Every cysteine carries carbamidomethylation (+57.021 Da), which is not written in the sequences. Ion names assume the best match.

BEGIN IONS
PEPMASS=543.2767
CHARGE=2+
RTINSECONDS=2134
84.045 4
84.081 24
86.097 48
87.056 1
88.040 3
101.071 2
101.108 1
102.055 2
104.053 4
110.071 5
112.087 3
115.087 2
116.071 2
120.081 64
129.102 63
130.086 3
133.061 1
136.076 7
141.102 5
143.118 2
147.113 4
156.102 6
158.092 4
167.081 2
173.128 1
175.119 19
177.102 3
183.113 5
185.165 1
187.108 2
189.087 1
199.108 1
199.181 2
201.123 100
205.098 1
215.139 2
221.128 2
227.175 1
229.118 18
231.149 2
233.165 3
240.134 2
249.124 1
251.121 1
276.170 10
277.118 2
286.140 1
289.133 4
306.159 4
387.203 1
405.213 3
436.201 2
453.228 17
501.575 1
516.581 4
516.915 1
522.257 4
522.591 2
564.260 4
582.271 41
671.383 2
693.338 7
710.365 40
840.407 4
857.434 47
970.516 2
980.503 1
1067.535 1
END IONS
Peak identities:
m/z 84.045: imm(E-H2O)
m/z 84.081: imm(K-NH3)
m/z 86.097: imm(L/I)
m/z 88.040: a1
m/z 101.108: imm(K)
m/z 102.055: imm(E)
m/z 104.053: imm(M)
m/z 112.087: imm(R-NH3)
m/z 120.081: imm(F)
m/z 158.092: y1-NH3
m/z 175.119: y1
m/z 201.123: a2
m/z 229.118: b2
m/z 249.124: internal EF-CO
m/z 276.170: internal FK
m/z 277.118: internal EF
m/z 289.133: y2-NH3
m/z 306.159: y2
m/z 387.203: internal FKE-H2O
m/z 405.213: internal FKE
m/z 436.201: y3-NH3
m/z 453.228: y3
m/z 564.260: y4-H2O
m/z 582.271: y4
m/z 693.338: y5-NH3
m/z 710.365: y5
m/z 840.407: y6-NH3
m/z 857.434: y6
m/z 970.516: y7
Best candidate: DIFKEFMR
Confidence in the match: high
PTMs: none
Formula: C50H76N12O13S
Error: +1.2 ppm
Matched intensity: 76%
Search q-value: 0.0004
Residues the ladder does not order: none

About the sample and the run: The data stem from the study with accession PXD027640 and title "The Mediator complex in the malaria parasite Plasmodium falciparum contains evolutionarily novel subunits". The sample was prepared from Plasmodium falciparum 3D7. Sample details: strain: 3D7; genotype: PfMed31 HA-tagged; treatment: bait: PfMed31-HA. The sample was digested using trypsin. The instrument in this experiment was Q Exactive.